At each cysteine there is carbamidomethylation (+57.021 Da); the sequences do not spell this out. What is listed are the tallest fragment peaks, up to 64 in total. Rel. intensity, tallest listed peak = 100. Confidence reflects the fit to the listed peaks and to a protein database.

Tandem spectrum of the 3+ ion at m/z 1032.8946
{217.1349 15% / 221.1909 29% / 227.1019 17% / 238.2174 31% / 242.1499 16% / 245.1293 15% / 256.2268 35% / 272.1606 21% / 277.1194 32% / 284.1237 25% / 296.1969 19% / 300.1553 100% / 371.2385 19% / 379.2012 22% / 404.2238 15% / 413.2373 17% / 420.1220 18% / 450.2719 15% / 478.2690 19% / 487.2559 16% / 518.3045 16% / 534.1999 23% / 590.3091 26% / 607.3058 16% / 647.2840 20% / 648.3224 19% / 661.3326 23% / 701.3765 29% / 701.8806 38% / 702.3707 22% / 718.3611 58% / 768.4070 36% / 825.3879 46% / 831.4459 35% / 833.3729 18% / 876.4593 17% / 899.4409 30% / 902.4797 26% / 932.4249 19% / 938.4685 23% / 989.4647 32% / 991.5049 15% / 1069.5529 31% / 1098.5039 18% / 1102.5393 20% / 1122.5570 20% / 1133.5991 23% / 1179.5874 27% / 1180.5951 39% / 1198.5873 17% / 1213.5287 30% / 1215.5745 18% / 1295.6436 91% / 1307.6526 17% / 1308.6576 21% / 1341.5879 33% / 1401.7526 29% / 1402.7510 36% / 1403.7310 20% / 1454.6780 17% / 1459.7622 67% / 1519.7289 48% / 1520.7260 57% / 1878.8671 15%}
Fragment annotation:
217.1349  a2+
245.1293  b2+
1133.5991  y9+
1459.7622  y13+
Top candidate: MILQLEPVTVLTGELPGTAQFTLQNLNR
Est. probability: 0.30
Precursor neutral mass: 3095.662 Da

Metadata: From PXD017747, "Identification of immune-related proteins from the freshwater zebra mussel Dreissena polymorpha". This one is from Dreissena polymorpha. Digestion protease: trypsin. Spectra from Q Exactive HF.